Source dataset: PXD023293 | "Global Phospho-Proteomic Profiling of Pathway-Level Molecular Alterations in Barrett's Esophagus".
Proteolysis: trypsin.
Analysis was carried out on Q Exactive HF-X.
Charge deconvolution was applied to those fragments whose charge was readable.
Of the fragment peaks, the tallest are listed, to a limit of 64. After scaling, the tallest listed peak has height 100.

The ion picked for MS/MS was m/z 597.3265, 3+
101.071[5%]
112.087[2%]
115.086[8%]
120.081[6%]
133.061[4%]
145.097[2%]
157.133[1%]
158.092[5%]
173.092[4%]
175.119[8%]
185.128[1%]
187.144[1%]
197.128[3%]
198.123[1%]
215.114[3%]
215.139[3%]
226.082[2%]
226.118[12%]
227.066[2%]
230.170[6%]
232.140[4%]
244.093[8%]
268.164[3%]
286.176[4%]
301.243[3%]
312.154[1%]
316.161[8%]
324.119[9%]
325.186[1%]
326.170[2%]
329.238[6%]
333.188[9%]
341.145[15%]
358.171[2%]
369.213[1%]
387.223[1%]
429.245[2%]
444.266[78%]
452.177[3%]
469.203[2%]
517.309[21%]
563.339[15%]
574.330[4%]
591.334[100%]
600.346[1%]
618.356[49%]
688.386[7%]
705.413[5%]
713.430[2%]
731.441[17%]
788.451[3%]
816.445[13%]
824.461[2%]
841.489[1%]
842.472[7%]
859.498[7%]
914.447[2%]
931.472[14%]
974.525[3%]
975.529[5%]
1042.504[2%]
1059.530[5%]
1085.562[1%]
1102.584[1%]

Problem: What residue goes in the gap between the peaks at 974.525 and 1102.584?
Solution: The separation is 128.059, consistent with glutamine (Q) at residue mass 128.059.

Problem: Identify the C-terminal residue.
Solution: Arginine [R].

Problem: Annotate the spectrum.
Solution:
* 101.071 = Q immonium
* 112.087 = R-NH3 immonium
* 120.081 = F immonium
* 145.097 = internal TA-CO
* 157.133 = internal AL-CO
* 158.092 = y1-NH3
* 173.092 = internal TA
* 175.119 = y1
* 185.128 = internal AL
* 187.144 = internal LT-CO
* 197.128 = internal LT-H2O
* 198.123 = internal PQ-CO
* 215.114 = y2-NH3
* 215.139 = internal LT
* 226.118 = internal PQ
* 230.170 = whole tag
* 232.140 = y2
* 244.093 = internal QD
* 268.164 = internal LTA-H2O
* 286.176 = internal LTA
* 301.243 = a1
* 316.161 = y3-NH3
* 329.238 = b1
* 333.188 = y3
* 341.145 = internal PQD
* 387.223 = internal TALT
* 429.245 = y4-NH3
* 444.266 = b2
* 469.203 = internal PQDQ
* 517.309 = y5
* 563.339 = a3
* 591.334 = b3
* 600.346 = y6-H2O
* 618.356 = y6
* 688.386 = b4
* 713.430 = y7-H2O
* 731.441 = y7
* 788.451 = a5
* 816.445 = b5
* 841.489 = y8-H2O
* 842.472 = y8-NH3
* 859.498 = y8
* 914.447 = b6-NH3
* 931.472 = b6
* 974.525 = y9
* 1042.504 = b7-NH3
* 1059.530 = b7
* 1085.562 = y10-NH3
* 1102.584 = y10

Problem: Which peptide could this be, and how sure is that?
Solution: (+229.16)-VDFPQDQLTALTGR (almost certain)

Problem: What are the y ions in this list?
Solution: y1, y2, y3, y5, y6, y7, y8, y9 and y10.

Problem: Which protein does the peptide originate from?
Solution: Malate dehydrogenase, mitochondrial (MDH2, P40926), residues 216 to 229.